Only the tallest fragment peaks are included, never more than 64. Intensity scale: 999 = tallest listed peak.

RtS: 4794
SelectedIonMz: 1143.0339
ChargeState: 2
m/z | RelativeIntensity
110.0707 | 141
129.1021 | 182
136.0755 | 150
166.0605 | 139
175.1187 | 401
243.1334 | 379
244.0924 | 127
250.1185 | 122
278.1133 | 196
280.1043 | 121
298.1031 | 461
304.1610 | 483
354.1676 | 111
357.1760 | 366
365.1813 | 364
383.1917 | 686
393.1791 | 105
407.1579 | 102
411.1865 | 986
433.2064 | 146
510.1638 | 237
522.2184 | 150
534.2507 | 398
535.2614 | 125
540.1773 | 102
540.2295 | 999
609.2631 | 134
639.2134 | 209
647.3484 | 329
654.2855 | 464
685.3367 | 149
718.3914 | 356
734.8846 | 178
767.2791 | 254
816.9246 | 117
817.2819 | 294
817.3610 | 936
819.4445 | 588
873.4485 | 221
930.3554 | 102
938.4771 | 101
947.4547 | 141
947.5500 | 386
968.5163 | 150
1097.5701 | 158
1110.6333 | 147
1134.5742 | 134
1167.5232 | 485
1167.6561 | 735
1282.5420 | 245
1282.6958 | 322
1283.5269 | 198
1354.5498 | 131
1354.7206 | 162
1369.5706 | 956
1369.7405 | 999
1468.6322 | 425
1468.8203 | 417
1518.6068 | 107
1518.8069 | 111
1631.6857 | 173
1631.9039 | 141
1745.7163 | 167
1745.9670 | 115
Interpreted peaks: 136.0755: immonium Y, 175.1187: y1, 298.1031: b3, 304.1610: y2, 357.1760: internal LEN, 383.1917: a4, 393.1791: b4-18, 407.1579: internal ENY, 411.1865: b4, 433.2064: y3, 522.2184: b5-18, 534.2507: y4, 540.2295: b5, 685.3367: y12^2+
Proposed sequence: [Gln->pyro-Glu]-QGELENYVSDGYKTALTEER
Reliability: 0.99
Competing matches: none in contention
Chemical formula: C98H149N25O38
Calculated mass: 2284.0495 Da
Precursor mass error: +1.6 ppm
Matched intensity: 29%
Source protein: BAR/IMD domain-containing adapter protein 2 (BAIAP2, Q9UQB8)
Taxon: Homo sapiens

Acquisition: Derived from Homo sapiens. Conditions of this sample: clinical group: histologically normal; time: adult; material: frontal cortex; extract: basic reversed-phase peptide fractionation; method: basic reversed-phase fractionation, LTQ Orbitrap Elite; fraction: 23. The protein sample was treated with trypsin for digestion. Frag. method: HCD.